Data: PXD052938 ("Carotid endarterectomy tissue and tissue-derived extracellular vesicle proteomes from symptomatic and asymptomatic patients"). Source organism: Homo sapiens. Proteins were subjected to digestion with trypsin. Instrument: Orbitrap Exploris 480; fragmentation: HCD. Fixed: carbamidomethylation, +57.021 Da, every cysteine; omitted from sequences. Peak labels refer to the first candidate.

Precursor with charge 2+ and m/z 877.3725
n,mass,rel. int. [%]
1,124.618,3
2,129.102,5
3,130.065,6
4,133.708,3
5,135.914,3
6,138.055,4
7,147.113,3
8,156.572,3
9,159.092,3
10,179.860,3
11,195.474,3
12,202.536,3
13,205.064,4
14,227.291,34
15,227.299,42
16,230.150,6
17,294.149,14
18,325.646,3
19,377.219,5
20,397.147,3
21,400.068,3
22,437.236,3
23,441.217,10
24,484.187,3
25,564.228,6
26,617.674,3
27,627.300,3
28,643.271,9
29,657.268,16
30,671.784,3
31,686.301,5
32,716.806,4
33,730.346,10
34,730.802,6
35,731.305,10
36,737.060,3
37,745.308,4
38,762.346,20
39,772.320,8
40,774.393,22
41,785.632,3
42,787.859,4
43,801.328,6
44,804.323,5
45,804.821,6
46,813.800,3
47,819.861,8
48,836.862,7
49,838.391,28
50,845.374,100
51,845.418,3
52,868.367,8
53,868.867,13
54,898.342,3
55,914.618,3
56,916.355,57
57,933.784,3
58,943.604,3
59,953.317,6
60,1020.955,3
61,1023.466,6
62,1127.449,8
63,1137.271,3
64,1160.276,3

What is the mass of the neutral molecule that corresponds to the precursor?
1752.730 Da [(m/z − 1.00728) × 2].

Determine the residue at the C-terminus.
That is lysine (K).

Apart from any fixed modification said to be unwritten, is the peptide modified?
The answer is yes: deamidation on N1 and oxidation on M13.

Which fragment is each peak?
129.102 is y1-H2O | 147.113 is y1 | 159.092 is W immonium | 230.150 is y2-CH4SO | 294.149 is y2 | 377.219 is y3-CH4SO | 441.217 is y3 | 564.228 is b10^2+ | 627.300 is y4 | 657.268 is b11^2+ | 730.346 is y12-CH4SO^2+ | 730.802 is b12^2+ | 731.305 is b12^2+ M+1 | 762.346 is y12^2+ | 774.393 is y6-CH4SO | 787.859 is y13-CH4SO^2+ | 801.328 is b7 | 804.323 is b13^2+ | 804.821 is b13^2+ M+1 | 819.861 is y13^2+ | 838.391 is y6 | 845.374 is precursor-CH4SO^2+ | 868.367 is precursor-H2O^2+ | 868.867 is precursor-NH3^2+ | 898.342 is b8-H2O | 916.355 is b8 | 1127.449 is b10

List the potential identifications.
{"N[Deamidated]DGHYRGDPNWFM[Oxidation]K": "99%"}

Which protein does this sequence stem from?
Transgelin (TAGLN, Q01995), residues 141 to 154.

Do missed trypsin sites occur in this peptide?
Yes: after R6 (1 in all).

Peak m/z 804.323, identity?
m/z 804.323: b13^2+, the first 13 residues (NDGHYRGDPNWFM), charge 2+.

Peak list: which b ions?
b7, b8, b10, b11, b12 and b13.